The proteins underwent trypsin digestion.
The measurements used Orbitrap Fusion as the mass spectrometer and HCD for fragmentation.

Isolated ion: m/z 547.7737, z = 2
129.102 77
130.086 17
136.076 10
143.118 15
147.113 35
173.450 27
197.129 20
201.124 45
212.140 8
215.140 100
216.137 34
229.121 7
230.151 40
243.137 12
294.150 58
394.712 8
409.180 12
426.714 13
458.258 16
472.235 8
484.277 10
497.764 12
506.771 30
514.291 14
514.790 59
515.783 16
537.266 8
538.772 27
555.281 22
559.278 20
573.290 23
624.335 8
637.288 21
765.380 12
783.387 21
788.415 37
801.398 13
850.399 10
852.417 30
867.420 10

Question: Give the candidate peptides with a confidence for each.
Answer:
1. EISKDIDM[+15.9949]K 99%

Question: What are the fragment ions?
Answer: 129.102 = y1-H2O; 130.086 = y1-NH3; 147.113 = y1; 201.124 = internal IS; 215.140 = a2; 216.137 = internal SK; 229.121 = internal DI; 230.151 = y2-CH4SO; 243.137 = b2; 294.150 = y2; 394.712 = y7-CH4SO++; 409.180 = y3; 426.714 = y7++; 458.258 = b4; 538.772 = precursor-H2O++; 555.281 = b5-H2O; 573.290 = b5; 637.288 = y5; 765.380 = y6; 783.387 = b7-H2O; 788.415 = y7-CH4SO; 801.398 = b7; 852.417 = y7

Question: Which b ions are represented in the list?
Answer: b2, b4, b5 and b7.

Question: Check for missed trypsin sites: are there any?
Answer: 1, on the C-terminal side of K4.